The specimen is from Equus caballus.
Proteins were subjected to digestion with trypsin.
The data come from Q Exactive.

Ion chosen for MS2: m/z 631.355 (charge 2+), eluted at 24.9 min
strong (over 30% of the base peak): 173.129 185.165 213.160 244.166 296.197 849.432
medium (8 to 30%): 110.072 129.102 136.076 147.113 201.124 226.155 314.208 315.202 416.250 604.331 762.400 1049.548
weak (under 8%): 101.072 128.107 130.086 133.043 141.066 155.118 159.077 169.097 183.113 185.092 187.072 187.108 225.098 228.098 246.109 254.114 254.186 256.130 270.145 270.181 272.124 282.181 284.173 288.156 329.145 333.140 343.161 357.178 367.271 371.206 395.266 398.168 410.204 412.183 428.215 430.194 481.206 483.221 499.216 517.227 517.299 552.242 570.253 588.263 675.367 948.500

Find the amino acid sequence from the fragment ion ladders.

Neutral mass 1260.695 Da (precursor m/z 631.355, 2+).

The y series is read from the C-terminus and starts from water plus a proton (19.018):
y1 147.113: +128.095 = K
y2 244.166: +97.053 = P
y3 315.202: +71.036 = A
y4 416.250: +101.048 = T
y5 517.299: +101.049 = T
y6 604.331: +87.032 = S
y7 675.367: +71.036 = A
y8 762.400: +87.033 = S
y9 849.432: +87.032 = S
y10 948.500: +99.068 = V
y11 1049.548: +101.048 = T
What remains between the final y ion and the whole peptide (MH+)? 212.15 = tentatively L/I + V, order unknown

b series (read from the N-terminus; start 1.007, a proton):
b2 213.160: +212.153 = tentatively L/I + V, order unknown
b3 314.208: +101.048 = T

Result: [212.153]TVSSASTTAPK, incomplete where a mass is shown.

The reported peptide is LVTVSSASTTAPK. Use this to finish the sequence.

LV weighs 212.152, for the gap of 212.153.
The peptide's calculated mass is 1260.693 Da.

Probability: 0.99
Peak identities: 147.113 (y1), 244.166 (y2), 315.202 (y3), 416.250 (y4), 517.299 (y5), 604.331 (y6), 675.367 (y7), 762.400 (y8), 849.432 (y9), 948.500 (y10), 1049.548 (y11), 213.160 (b2), 314.208 (b3), 129.102 (y1-18), 130.086 (y1-17), 226.155 (y2-18), 296.197 (b3-18), 395.266 (b4-18), 185.165 (a2), 141.066 (SA-18 internal), 159.077 (SA internal), 169.097 (AP internal), 173.129 (VT-28 internal), 183.113 (VT-18 internal), 187.108 (VS internal), 201.124 (VT internal), 228.098 (SSA-18 internal), 246.109 (SSA internal), 270.145 (TAP internal), 288.156 (TVS internal), 333.140 (SSAS internal)